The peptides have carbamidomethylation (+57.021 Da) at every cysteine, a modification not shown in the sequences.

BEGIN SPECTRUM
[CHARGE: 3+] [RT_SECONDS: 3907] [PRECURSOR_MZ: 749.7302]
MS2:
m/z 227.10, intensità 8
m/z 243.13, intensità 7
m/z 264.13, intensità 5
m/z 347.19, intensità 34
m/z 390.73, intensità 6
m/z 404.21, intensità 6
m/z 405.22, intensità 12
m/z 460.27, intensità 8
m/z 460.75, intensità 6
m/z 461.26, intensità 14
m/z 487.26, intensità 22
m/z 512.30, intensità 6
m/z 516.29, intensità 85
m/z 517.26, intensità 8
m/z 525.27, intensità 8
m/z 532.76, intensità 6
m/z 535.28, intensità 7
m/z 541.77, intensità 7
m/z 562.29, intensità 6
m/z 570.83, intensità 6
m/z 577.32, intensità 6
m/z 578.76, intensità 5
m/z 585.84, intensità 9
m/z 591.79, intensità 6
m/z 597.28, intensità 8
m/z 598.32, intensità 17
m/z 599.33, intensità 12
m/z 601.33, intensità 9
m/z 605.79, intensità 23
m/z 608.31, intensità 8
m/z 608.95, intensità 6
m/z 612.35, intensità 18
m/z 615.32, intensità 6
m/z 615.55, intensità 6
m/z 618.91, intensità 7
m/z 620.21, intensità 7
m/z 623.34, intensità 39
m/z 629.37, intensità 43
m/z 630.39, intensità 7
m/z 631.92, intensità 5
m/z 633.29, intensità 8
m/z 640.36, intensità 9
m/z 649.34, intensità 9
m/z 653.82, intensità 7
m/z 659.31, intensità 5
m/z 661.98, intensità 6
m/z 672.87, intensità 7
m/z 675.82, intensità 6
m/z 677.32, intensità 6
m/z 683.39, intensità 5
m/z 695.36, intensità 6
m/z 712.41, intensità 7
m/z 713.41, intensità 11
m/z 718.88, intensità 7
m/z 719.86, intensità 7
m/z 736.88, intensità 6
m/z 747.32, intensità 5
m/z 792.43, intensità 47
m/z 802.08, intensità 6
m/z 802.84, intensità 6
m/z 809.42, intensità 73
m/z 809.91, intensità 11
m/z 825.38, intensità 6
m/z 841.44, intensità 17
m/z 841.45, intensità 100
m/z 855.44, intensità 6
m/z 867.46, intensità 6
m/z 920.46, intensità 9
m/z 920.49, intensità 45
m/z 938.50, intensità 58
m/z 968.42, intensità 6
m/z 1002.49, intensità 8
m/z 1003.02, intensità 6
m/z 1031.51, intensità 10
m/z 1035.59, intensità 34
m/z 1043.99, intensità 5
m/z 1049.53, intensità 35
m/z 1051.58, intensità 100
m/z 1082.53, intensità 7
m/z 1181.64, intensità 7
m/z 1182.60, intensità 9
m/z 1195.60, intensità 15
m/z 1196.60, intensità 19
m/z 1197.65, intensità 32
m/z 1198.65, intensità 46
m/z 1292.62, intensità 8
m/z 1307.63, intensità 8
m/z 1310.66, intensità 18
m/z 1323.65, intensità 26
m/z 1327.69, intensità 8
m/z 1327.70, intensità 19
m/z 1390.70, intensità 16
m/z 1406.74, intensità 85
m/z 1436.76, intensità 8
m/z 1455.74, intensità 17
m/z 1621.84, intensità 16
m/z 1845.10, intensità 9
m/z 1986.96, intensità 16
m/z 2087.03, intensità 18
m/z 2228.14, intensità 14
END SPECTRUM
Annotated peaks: 1051.58 b9; 841.45 b7; 516.29 y4; 1406.74 y11; 938.50 b8; 792.43 y6; 1198.65 b10; 920.49 y7; 629.37 y5; 1049.53 y8; 487.26 internal EPLF; 1327.70 b11; 1196.60 y9; 612.35 y5-NH3; 1310.66 b11-NH3; 1455.74 b12; 599.33 b5; 809.91 b13²⁺; 1031.51 y8-H2O; 525.27 y8²⁺; 227.10 internal EP; 1181.64 b10-NH3; 712.41 b6; 719.86 b12-NH3²⁺; 695.36 y11-NH3²⁺; 460.75 y7²⁺
Possible peptides: {"TVRQNLEPLFEQYINNLR": 0.99}
Modifications: none | Formula: C100H159N29O30 | Error: -5.3 ppm | Bonds covered: 10 of 17 | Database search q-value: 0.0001 | Neutral mass: 2246.169 Da | Order taken from the database: T1-N5, N15-R18

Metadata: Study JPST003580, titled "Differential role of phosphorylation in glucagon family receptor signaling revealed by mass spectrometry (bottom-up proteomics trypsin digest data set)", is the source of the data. The origin of the sample is Homo sapiens. Sample details: strain: FreeStyle 293-F; material: cells; treatment: vehicle (DMSO); time: 10 min. Enzymatic digestion was performed using trypsin.